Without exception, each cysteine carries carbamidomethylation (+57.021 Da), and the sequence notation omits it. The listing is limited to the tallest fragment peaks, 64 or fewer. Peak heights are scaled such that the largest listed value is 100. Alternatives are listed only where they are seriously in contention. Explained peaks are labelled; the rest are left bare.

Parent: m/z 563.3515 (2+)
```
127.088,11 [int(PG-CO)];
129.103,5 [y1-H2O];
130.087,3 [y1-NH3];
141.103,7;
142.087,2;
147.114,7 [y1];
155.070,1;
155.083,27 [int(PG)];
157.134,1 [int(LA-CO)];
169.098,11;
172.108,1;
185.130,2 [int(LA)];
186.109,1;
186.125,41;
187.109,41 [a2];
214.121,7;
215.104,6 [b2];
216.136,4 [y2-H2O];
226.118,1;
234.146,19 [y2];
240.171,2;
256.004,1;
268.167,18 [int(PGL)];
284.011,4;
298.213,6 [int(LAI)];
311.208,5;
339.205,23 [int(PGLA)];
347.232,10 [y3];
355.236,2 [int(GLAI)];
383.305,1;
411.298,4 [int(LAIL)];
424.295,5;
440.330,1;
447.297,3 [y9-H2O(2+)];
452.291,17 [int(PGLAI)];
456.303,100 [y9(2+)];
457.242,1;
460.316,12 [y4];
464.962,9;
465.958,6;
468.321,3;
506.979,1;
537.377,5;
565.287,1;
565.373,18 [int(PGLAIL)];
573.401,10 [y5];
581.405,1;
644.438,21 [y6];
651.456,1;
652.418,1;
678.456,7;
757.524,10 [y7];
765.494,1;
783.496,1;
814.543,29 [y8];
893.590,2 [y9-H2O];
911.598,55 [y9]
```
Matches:
1. N[+0.9840]VPGLAILLSK: confident, 99%
Modified residues: deamidation on N1 | Chemical formula: C52H92N12O15 | Mass error: +7.0 ppm | Cleavages seen: 9 of 10 | Source protein: Ribonuclease P protein subunit p25 (RPP25, Q9BUL9) | Residues: 131-141 | Species: Homo sapiens | Measured neutral mass: 1124.688 Da | Order not shown by the fragments: N1-V2

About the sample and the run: Material from Homo sapiens was analysed. Peptides were generated by digestion with trypsin. Fragmentation: HCD.